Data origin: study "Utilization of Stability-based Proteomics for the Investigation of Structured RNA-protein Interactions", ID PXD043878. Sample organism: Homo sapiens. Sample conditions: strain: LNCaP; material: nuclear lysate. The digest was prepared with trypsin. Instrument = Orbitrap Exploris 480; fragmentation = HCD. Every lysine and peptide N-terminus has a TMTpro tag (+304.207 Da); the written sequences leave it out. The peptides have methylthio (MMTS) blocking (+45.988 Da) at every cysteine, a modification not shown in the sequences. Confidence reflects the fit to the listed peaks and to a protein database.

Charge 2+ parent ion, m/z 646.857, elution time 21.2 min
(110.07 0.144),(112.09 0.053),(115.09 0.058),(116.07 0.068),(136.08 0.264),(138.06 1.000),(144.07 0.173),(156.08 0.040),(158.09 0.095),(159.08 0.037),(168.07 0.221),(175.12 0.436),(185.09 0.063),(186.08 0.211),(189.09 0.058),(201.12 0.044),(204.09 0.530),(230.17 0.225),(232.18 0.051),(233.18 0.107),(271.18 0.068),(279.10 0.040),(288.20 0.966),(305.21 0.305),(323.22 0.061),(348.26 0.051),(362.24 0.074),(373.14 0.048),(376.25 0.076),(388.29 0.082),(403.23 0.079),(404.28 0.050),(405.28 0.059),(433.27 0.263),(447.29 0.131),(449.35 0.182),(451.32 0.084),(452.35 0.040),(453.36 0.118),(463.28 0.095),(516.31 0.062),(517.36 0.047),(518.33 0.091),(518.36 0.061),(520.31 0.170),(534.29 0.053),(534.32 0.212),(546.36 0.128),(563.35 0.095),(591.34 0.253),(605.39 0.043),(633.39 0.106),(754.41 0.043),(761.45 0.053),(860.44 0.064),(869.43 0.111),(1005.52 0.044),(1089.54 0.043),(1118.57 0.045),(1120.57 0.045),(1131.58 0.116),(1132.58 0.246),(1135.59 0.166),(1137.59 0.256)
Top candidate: QTVQEDLR, 99%
Modifications: only the fixed ones; Elemental formula: C48[13C]7H94N14[15N]2O19; Calculated monoisotopic mass: 1291.7057 Da; Matched intensity: 32%; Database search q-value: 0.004; Specificity: one end was not made by the enzyme; Stretches of unproven order: none
Peak annotations: 175.12 [y1], 288.20 [y2], 403.23 [y3], 860.44 [y7], 433.27 [b1], 534.32 [b2], 633.39 [b3], 761.45 [b4], 1005.52 [b6], 158.09 [y1-NH3], 271.18 [y2-NH3], 516.31 [b2-H2O], 405.28 [a1], 605.39 [a3], 373.14 [int(QED)], 112.09 [imm. R-NH3], 305.21 [cleaved tag]